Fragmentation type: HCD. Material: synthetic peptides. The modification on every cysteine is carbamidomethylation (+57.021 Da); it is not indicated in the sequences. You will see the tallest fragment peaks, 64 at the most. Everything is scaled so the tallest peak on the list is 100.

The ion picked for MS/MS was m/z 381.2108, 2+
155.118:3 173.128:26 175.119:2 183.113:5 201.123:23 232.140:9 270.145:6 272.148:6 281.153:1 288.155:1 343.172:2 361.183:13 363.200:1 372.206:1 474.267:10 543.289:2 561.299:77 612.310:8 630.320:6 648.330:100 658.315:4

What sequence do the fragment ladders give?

At charge 2+, a precursor m/z of 381.2108 gives a neutral mass of 760.407 Da.

The y series is read from the C-terminus and starts from water plus a proton (19.018):
y1 175.119: +156.101 = R
y2 232.140: +57.021 = G
y3 361.183: +129.043 = E
y4 474.267: +113.084 = L/I
y5 561.299: +87.032 = S
y6 648.330: +87.031 = S
What remains between the final y ion and the whole peptide (MH+)? 113.08 = L/I

b series | from N-terminus | start H+ (1.007):
b2 201.123: +200.116 = tentatively L/I + S, or T + V, order unknown
b3 288.155: +87.032 = S

The peptide comes out as ISSLEGR, calculated mass 760.408 Da. These steps cannot tell L from I.

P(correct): 0.99
Matched peaks: 648.33 = y6, 561.30 = y5, 173.13 = a2, 201.12 = b2, 361.18 = y3, 474.27 = y4, 232.14 = y2, 272.15 = y5-H2O^2+, 630.32 = y6-H2O, 270.15 = b3-H2O, 183.11 = b2-H2O, 543.29 = y5-H2O, 175.12 = y1, 343.17 = y3-H2O, 372.21 = precursor-H2O^2+, 281.15 = y5^2+, 288.16 = b3